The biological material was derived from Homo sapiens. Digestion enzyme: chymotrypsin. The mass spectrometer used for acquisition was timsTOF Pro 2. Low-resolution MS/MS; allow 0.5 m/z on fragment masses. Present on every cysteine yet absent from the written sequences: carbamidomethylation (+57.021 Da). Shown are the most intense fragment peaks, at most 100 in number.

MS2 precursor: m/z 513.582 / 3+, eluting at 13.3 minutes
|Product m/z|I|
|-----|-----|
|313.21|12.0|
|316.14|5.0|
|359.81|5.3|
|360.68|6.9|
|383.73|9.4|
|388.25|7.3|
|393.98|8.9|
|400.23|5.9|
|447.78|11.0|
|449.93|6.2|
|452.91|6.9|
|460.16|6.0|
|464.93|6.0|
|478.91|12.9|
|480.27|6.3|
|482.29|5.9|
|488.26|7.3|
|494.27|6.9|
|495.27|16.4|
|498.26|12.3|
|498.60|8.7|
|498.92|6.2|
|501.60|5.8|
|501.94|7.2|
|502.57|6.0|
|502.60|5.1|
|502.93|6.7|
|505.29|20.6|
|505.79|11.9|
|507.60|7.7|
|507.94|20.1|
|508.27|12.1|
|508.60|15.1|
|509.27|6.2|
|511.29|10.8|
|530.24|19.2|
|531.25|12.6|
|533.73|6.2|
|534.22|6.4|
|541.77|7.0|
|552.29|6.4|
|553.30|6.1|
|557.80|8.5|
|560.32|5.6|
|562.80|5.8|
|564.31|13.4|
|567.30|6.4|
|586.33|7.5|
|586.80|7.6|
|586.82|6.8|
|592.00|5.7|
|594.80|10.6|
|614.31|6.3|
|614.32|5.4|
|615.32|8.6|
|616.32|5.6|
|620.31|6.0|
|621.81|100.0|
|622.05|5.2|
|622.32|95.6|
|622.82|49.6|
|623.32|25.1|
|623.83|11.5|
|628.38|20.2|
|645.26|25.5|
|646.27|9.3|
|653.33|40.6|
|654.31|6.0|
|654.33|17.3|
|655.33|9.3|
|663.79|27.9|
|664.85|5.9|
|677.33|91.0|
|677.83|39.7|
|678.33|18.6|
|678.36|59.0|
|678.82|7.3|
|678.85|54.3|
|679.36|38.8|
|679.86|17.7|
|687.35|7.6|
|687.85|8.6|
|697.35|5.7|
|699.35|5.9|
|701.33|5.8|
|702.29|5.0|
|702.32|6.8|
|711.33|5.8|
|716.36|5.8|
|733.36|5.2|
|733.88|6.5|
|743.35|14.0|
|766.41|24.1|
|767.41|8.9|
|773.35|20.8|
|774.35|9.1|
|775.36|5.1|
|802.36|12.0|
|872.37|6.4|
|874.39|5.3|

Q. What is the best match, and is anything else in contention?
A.
1. GKNDDDKLTEKEF 99%

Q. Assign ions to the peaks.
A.
383.73: y6++
447.78: y7++
505.29: y8++
507.94: parent-H2O+++
530.24: b5
534.22: y4-H2O
552.29: y4
562.80: y9++
620.31: y10++
645.26: b6
646.27: b6 13C
653.33: y5
654.31: y5 13C
677.33: y11++
766.41: y6
767.41: y6 13C
773.35: b7
774.35: b7 13C

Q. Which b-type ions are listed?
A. b5, b6 and b7.

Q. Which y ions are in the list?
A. y4, y5, y6, y7, y8, y9, y10 and y11.

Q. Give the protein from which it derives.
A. Recoverin (RCVRN, P35243), residues 160 to 172.